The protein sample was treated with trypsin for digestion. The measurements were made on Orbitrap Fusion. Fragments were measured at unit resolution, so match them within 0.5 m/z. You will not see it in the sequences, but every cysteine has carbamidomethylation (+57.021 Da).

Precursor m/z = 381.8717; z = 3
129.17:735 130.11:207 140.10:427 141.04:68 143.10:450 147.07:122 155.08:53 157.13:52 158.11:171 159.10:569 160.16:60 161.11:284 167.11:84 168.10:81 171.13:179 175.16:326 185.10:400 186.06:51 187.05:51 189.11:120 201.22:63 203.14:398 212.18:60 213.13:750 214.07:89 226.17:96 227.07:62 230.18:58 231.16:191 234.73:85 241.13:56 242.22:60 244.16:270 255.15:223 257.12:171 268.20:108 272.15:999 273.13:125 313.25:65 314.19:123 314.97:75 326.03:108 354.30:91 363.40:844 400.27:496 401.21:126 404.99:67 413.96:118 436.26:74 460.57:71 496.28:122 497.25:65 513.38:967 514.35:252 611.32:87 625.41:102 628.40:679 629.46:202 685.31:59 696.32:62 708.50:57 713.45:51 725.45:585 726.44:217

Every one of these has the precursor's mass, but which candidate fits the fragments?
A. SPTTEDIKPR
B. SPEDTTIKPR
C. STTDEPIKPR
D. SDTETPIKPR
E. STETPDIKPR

(E)
Ion types: b and y; matched: 9 for A, 8 for B, 8 for C, 7 for D and 12 for E.

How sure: 99%
Assigned peaks:
y2: 272.15
y4: 513.38
y6^2: 363.40
y5: 628.40
y6: 725.45
y3: 400.27
y1: 175.16
a2: 161.11
y4+i: 514.35
y2-NH3: 255.15
y6+i: 726.44
y5+i: 629.46
b2-H2O: 171.13
y1-NH3: 158.11
b2: 189.11
y7^2: 413.96
y1-H2O: 157.13